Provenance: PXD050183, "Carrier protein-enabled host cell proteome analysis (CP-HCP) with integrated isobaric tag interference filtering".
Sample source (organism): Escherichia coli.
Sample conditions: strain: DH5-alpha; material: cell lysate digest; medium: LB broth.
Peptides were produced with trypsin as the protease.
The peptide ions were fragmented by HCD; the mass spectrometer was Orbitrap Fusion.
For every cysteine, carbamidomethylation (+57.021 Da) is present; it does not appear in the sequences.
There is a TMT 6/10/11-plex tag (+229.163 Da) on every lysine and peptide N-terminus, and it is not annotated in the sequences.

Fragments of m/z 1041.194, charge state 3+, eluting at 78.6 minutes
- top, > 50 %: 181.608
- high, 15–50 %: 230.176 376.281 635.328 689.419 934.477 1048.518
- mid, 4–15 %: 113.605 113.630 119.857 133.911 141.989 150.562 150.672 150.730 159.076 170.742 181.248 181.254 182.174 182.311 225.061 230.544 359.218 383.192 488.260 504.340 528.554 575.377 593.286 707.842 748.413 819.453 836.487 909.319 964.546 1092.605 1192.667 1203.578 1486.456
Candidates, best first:
#1 EEFLADNPGIDAEDANVQQFNAQK (prob. 0.99)
Modified residues: only the fixed ones
Elemental formula: C130[13C]8H211N33[15N]2O47
Theoretical neutral mass: 3120.5406 Da
Share of listed intensity explained: 46%
Bond coverage: 14 of 23
Protein: Acidic protein MsyB (msyB, P25738)
Protein positions: 16-39
Residues the ladder does not order: P8-V17
Ions assigned: [(359.218, "b1"), (376.281, "y1"), (383.192, "PGID internal"), (488.260, "b2"), (504.340, "y2"), (575.377, "y3"), (635.328, "b3"), (689.419, "y4"), (748.413, "b4"), (819.453, "b5"), (836.487, "y5"), (934.477, "b6"), (964.546, "y6"), (1048.518, "b7"), (1092.605, "y7")]